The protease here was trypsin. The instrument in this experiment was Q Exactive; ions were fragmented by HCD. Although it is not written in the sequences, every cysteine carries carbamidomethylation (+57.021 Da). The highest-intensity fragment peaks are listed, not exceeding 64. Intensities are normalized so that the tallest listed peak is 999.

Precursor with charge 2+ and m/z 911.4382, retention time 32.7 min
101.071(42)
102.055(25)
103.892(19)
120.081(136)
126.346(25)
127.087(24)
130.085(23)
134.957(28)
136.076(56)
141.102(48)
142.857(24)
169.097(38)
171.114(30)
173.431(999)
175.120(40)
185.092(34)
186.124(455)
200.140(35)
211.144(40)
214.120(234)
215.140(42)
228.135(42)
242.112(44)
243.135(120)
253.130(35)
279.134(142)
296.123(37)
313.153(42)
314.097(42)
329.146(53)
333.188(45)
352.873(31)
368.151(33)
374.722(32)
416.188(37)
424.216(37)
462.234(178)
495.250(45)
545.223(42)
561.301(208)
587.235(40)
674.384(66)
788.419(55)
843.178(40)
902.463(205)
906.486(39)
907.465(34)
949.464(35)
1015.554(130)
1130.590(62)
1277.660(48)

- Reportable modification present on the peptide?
  Negative.

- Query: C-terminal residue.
  Residue: arginine (R).

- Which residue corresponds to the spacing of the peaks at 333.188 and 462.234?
  The two peaks differ by 129.046; this matches glutamate (E), residue mass 129.043.

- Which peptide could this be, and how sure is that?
  NVDSEFDLNNIVEASR
Probability: 99%

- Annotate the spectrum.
  102.055 = immonium E; 120.081 = immonium F; 175.120 = y1; 186.124 = a2; 200.140 = LN-CO internal; 214.120 = b2; 228.135 = LN internal; 329.146 = b3; 333.188 = y3; 462.234 = y4; 545.223 = b5; 561.301 = y5; 674.384 = y6; 788.419 = y7; 902.463 = y8; 1015.554 = y9; 1130.590 = y10; 1277.660 = y11

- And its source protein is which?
  Diaminopimelate decarboxylase 1, chloroplastic (LYSA1, Q949X7), residues 187 to 202; number of other genes with the same peptide: 3.

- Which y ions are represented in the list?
  y1, y3, y4, y5, y6, y7, y8, y9, y10 and y11.

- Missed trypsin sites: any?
  There are none.